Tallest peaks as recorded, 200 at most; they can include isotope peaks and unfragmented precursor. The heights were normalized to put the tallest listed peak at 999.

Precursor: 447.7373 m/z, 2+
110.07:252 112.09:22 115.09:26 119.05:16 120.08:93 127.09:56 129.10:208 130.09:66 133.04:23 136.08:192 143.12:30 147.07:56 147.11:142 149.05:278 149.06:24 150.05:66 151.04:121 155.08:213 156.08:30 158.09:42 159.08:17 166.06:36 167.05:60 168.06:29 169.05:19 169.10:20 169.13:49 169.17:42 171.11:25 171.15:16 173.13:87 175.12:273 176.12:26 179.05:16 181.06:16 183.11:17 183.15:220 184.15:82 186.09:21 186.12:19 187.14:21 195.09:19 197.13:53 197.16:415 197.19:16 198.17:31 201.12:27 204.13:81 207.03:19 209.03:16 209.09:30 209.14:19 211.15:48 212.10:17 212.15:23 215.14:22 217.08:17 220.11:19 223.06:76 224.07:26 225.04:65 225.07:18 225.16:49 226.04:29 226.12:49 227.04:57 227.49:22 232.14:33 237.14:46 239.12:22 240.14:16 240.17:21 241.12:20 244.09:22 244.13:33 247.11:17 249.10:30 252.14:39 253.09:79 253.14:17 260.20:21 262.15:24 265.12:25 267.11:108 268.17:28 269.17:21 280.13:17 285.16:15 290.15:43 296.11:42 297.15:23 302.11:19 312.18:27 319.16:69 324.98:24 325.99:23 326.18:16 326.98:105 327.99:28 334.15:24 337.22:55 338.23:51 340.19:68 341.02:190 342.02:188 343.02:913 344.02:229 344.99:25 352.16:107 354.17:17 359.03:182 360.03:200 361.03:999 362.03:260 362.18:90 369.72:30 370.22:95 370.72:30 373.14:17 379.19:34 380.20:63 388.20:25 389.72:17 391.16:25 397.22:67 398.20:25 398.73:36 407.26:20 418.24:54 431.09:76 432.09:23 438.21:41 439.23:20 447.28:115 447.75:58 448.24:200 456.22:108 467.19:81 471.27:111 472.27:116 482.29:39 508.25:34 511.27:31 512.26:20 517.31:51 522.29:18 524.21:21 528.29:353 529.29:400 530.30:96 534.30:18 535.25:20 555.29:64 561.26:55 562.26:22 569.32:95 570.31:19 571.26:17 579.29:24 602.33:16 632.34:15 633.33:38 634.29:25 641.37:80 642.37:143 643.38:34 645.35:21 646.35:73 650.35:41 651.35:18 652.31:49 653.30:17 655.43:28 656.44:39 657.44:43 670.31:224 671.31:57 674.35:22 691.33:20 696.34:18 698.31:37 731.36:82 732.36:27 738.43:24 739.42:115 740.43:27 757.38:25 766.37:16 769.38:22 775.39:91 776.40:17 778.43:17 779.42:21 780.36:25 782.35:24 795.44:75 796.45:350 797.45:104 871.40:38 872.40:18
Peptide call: [+26.0157]-VVDVHDGK
Certainty: medium, 65%
Neutral mass: 893.460 Da
Assigned peaks: y(1) +K = 147.11 | y(2) +G = 204.13 | y(3) +D = 319.16 | y(4) +H = 456.22 | y(5) +V = 555.29 | y(6) +D = 670.31 | y(7) +V = 769.38 | b(2) +[+26.0157]-VV = 225.16 | b(3) +D = 340.19 | y(1)-H2O = 129.10 | y(1)-NH3 = 130.09 | y(2)-H2O = 186.12 | a(2) = 197.16 | precursor-NH3 2+ = 439.23 | imm. H = 110.07 | a(2) isotope = 198.17 | y(6) isotope = 671.31

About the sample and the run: The sample was prepared from Bos taurus. Conditions of this sample: strain: Holstein; material: rumen epithelium. The protease used was trypsin. Run on Q Exactive HF, fragmented with HCD.